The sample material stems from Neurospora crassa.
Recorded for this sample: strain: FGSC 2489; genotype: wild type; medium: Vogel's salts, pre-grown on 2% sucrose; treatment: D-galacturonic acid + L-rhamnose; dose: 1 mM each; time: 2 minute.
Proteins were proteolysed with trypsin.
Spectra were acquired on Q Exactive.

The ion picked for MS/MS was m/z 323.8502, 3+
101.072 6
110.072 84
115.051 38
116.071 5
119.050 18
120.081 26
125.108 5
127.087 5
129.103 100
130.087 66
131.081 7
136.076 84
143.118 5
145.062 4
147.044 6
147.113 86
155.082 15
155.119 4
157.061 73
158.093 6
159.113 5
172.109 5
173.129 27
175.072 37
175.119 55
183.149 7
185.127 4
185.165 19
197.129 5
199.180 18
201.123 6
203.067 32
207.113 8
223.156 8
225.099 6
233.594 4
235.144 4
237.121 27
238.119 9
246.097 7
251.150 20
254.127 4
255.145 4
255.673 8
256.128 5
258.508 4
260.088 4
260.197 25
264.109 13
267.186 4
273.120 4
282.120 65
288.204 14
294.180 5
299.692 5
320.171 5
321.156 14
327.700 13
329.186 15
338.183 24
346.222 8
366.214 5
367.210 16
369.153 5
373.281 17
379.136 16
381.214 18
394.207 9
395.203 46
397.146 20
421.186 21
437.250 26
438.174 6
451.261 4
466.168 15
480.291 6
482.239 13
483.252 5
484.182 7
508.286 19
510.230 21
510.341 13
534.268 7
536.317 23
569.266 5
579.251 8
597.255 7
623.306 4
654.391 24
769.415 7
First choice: LSDGSHLLK
Certainty: confident, 99%
Modifications: none; Monoisotopic mass: 968.5291 Da; Precursor mass error: -0.3 ppm; Cleavages seen: 6 of 8; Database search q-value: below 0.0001; Protein: D-lactate dehydratase (NCU06603, Q7S9R2); Protein positions: 152-160; Species: Neurospora crassa
Ions assigned: imm(H) 110.072, y1-H2O 129.103, y1-NH3 130.087, y1 147.113, a2 173.129, b2 201.123, y4 2+ 255.673, int. SDG 260.088, y2 260.197, int. GSH-H2O 264.109, int. GSH 282.120, int. SHL-H2O 320.171, y6 2+ 327.700, int. SHL 338.183, y3 373.281, int. GSHL 395.203, int. DGSH 397.146, y4 510.341, a6 569.266, b6-H2O 579.251, b6 597.255, y6 654.391, y7 769.415